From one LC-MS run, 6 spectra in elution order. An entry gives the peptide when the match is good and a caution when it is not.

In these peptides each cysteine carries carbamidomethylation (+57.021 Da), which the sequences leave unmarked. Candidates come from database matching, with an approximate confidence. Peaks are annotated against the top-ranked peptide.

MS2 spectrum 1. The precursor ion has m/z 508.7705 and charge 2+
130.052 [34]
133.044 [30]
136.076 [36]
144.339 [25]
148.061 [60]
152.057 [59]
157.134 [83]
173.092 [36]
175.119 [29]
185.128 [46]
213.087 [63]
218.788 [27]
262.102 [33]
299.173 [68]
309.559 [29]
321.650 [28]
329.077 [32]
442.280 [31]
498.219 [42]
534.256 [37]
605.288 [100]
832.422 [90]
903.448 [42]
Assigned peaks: 534.256 [y5], 605.288 [y6 +A], 832.422 [y8 +NI], 903.448 [y9 +A], 185.128 [b2 +LA], 299.173 [b3 +N], 157.134 [a2]
Best candidate: LANIANTGDK - 0.90
Molecular formula: C42H73N13O16; Precursor error: -3.3 ppm

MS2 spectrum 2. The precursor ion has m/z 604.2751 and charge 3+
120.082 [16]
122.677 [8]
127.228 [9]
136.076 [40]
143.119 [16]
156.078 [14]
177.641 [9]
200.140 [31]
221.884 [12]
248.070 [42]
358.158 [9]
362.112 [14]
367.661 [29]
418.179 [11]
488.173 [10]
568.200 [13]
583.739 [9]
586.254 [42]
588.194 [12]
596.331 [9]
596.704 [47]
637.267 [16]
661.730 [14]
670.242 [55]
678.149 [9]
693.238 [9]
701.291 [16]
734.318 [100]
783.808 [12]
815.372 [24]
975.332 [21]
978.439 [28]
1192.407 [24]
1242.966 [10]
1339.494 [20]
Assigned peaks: 637.267 [y5], 734.318 [y6 +P], 367.661 [y6 2+], 815.372 [b7], 978.439 [b8 +Y], 418.179 [y3-NH3], 143.119 [a2], 136.076 [imm. Y]
Best candidate: GITYHENYVPSDQCK - 0.90
Molecular formula: C78H115N21O27S; Precursor error: +2.4 ppm

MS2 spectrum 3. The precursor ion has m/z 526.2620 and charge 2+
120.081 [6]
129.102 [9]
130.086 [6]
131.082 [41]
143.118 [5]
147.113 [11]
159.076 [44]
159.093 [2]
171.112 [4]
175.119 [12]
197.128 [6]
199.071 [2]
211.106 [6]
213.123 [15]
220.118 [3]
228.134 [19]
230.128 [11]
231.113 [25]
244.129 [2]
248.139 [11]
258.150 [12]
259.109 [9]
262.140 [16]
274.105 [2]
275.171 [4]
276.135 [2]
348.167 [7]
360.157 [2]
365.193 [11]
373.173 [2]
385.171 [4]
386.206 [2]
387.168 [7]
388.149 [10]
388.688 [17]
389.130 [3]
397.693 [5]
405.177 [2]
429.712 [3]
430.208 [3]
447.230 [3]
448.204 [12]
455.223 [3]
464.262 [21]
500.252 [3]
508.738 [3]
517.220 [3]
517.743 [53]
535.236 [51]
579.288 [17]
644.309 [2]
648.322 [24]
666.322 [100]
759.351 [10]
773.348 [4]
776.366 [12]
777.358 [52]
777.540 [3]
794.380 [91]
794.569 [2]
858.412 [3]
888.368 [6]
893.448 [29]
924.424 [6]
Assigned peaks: 147.113 [y1 +K], 262.140 [y2 +D], 666.322 [y5 +EM[Oxidation]K], 794.380 [y6 +Q], 397.693 [y6 2+], 893.448 [y7 +V], 447.230 [y7 2+], 159.076 [b2 +AS], 258.150 [b3 +V], 386.206 [b4 +Q], 129.102 [y1-H2O], 130.086 [y1-NH3], 244.129 [y2-H2O], 776.366 [y6-H2O], 777.358 [y6-NH3], 388.688 [y6-H2O 2+], 773.348 [b7-NH3], 888.368 [b8-NH3], 131.082 [a2], 517.743 [precursor-NH3 2+]
Best candidate: ASVQEM[Oxidation]KDK - 0.30

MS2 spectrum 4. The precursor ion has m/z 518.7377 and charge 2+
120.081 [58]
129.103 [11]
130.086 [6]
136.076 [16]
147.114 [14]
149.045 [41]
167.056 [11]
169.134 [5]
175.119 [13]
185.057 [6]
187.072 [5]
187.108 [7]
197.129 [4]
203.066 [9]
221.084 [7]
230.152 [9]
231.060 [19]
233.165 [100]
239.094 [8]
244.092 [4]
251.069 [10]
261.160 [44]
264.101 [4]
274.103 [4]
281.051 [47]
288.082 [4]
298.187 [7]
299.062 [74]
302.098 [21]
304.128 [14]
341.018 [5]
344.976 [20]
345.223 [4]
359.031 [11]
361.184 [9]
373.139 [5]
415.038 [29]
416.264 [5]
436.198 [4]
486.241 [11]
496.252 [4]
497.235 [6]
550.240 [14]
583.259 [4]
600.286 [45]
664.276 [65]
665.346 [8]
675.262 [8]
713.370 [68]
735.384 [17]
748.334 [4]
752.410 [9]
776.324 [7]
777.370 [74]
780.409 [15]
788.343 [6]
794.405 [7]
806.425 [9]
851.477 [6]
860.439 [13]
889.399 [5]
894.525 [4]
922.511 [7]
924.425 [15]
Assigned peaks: 175.119 [y1 +R], 361.184 [y3 +GE], 735.384 [y7], 806.425 [y8 +A], 231.060 [b2 +DD], 302.098 [b3 +A], 373.139 [b4 +A], 203.066 [a2], 274.103 [a3], 120.081 [imm. F]
Best candidate: DDAAFGVGER - 0.55

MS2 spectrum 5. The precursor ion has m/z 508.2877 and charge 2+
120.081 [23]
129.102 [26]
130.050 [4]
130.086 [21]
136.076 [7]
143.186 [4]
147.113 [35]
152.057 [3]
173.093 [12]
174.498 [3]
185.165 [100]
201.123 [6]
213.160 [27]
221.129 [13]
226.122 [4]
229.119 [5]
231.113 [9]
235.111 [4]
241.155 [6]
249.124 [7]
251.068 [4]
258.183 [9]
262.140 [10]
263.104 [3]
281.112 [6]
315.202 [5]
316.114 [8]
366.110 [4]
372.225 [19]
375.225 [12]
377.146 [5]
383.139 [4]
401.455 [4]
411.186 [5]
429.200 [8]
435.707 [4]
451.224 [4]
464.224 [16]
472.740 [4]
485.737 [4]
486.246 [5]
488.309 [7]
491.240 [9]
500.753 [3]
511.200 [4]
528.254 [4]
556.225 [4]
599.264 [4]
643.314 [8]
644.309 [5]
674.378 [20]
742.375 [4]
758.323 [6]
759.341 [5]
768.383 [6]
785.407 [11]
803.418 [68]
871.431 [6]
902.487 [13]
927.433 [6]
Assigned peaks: 147.113 [y1 +K], 262.140 [y2 +D], 375.225 [y3 +L], 488.309 [y4 +I], 674.378 [y6 +GE], 803.418 [y7 +E], 902.487 [y8 +V], 213.160 [b2 +LV], 129.102 [y1-H2O], 130.086 [y1-NH3], 785.407 [y7-H2O], 185.165 [a2], 201.123 [internal VE-CO], 229.119 [internal VE], 316.114 [internal EGE], 429.200 [internal EGEI]
Best candidate: LVEGEILDK - 0.99
Molecular formula: C45H78N10O16; Precursor error: +1.1 ppm

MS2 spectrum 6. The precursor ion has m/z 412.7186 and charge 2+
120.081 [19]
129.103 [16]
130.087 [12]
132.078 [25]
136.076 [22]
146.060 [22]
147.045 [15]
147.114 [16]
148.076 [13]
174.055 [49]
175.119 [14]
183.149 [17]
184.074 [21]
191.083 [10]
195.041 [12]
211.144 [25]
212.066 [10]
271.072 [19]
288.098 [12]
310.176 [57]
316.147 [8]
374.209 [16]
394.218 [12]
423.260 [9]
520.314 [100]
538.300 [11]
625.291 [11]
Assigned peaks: -
Best candidate: none found

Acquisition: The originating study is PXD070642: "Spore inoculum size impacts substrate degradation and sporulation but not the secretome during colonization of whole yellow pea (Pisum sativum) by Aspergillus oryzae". Organisms in this study: Lathyrus oleraceus and Aspergillus oryzae RIB40. Recorded for this sample: material: aqueous extract of colonized pea; time: 7 days; medium: whole yellow pea (solid-state fermentation). For digestion, trypsin was used. Spectra were acquired on Orbitrap Exploris 480.